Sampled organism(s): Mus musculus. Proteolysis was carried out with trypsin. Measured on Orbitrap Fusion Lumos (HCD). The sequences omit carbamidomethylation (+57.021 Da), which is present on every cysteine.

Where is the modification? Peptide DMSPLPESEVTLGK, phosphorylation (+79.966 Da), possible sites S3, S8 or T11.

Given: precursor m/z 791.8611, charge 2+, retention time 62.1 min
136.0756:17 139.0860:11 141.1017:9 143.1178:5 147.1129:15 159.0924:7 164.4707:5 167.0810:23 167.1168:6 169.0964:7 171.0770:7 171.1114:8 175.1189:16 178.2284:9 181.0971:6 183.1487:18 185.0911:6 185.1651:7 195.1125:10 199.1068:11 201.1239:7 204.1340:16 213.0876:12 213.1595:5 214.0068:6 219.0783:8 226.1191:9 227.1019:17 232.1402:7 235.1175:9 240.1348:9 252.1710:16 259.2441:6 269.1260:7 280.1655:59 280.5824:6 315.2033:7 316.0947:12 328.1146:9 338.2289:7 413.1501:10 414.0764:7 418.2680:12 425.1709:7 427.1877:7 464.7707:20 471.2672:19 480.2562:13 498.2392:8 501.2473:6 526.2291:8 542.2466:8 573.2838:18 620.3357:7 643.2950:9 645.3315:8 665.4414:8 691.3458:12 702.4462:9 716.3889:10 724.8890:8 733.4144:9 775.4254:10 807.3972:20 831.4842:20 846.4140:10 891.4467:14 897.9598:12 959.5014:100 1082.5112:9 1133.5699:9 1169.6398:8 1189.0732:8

Result: site S3, DMS(+79.97)PLPESEVTLGK. y9++ at 480.2562, y7 at 733.4144 and y9 at 959.5014 can be explained by S3 but not by S8. Agreement with y4 at 418.2680, y9++ at 480.2562 and y9 at 959.5014 is found for S3 but not for T11.

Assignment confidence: very high
Ion assignments: y1 147.11, y2 204.13, a2 219.08, b3-H3PO4 316.09, b4-H3PO4 413.15, b3 414.08, y4 418.27, y9++ 480.26, b5-H3PO4 526.23, PESEV internal 542.25, PESEVT internal 643.30, y7-NH3 716.39, y7 733.41, y9 959.50, y11 1169.64